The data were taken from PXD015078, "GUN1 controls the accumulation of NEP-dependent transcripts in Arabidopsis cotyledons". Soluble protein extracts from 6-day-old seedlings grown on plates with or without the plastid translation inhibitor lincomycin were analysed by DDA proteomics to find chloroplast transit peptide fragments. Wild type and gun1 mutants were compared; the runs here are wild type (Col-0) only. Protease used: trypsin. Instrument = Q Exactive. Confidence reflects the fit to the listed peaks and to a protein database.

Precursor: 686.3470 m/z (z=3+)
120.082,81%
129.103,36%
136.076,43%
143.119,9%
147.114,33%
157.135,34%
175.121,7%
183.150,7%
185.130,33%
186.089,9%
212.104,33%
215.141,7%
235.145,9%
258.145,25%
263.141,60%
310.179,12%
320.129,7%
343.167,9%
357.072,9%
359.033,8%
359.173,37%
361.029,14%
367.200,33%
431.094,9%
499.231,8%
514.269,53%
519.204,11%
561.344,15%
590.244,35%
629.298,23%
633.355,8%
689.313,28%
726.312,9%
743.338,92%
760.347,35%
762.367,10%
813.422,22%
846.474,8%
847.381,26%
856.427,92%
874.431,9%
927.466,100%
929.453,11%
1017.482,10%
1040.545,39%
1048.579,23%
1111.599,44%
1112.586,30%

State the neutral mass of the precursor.
Taking the proton mass 1.00728 off the m/z and then multiplying by 3 gives 2056.019 Da.

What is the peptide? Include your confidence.
SGIPNFC[+57.0215]AVALALNDFGYK (0.99)

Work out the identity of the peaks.
y1 (147.114) | y2 (310.179) | y3 (367.200) | y4 (514.269) | y5 (629.298) | y6 (743.338) | y7 (856.427) | y8 (927.466) | y9 (1040.545) | y10 (1111.599) | b3 (258.145) | b8 (847.381) | b10 (1017.482) | y1-H2O (129.103) | y6-NH3 (726.312) | internal AL-CO (157.135) | internal AL (185.130) | internal PN (212.104) | internal DFG (320.129) | internal PNF (359.173) | internal PNFC[+57.0215] (519.204) | internal PNFC[+57.0215]A (590.244) | internal PNFC[+57.0215]AV (689.313) | F immonium (120.082) | Y immonium (136.076)

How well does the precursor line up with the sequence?
The error is +5.0 ppm relative to the theoretical m/z of 686.3435.

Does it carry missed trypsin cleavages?
Missed cleavages: none.